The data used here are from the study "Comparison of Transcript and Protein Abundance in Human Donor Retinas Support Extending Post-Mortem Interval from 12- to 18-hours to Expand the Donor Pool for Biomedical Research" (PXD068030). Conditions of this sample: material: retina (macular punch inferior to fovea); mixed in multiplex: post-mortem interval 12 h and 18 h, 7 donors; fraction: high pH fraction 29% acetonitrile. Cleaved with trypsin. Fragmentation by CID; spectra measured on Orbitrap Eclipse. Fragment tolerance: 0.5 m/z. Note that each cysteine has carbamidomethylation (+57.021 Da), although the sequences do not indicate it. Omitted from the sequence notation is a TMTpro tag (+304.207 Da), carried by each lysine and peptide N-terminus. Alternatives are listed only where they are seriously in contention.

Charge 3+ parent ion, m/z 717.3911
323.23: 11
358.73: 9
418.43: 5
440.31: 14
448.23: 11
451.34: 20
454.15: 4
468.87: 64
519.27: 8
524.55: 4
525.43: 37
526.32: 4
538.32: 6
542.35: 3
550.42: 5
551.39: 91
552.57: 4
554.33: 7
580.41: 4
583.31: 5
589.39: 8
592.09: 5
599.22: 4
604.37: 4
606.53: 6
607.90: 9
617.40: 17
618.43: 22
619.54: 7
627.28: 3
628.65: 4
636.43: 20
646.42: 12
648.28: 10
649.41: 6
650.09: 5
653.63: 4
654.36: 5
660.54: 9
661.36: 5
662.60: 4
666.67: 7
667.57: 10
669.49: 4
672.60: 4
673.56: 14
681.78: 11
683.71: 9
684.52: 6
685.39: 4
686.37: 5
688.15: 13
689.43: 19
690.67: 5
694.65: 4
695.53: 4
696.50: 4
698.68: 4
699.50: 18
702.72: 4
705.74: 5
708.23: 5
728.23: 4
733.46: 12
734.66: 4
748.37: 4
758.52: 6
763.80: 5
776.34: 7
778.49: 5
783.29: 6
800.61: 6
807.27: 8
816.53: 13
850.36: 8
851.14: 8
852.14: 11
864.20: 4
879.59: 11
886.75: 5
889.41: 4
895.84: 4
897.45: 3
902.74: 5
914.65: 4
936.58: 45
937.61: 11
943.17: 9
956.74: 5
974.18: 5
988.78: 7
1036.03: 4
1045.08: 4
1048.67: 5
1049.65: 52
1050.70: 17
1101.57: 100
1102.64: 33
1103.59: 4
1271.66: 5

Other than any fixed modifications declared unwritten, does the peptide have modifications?
No, nothing to report.

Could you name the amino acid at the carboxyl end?
R = arginine.

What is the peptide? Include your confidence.
LAQVYGLPDLQEACLR (almost certain, 99%)

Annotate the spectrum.
448.23 [y3], 519.27 [y4], 648.28 [y5], 776.34 [y6], 889.41 [y7], 1101.57 [y9], 551.39 [y9^2], 607.90 [y10^2], 1271.66 [y11], 636.43 [y11^2], 418.43 [b1], 617.40 [b3], 358.73 [b4^2], 879.59 [b5], 440.31 [b5^2], 936.58 [b6], 468.87 [b6^2], 1049.65 [b7], 525.43 [b7^2], 688.15 [b10^2], 816.53 [b12^2], 852.14 [b13^2], 699.50 [b4-17], 589.39 [a3], 937.61 [b6 13C], 1050.70 [b7 13C], 1102.64 [y9 13C]

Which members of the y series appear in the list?
y3, y4, y5, y6, y7, y9, y10 and y11.

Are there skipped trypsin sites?
The peptide contains none.

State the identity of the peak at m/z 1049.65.
The ion b7 gives the peak at m/z 1049.65; it corresponds to the first 7 residues (LAQVYGL), charge 1+.

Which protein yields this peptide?
Kelch-like protein 42 (KLHL42, Q9P2K6), residues 136 to 151.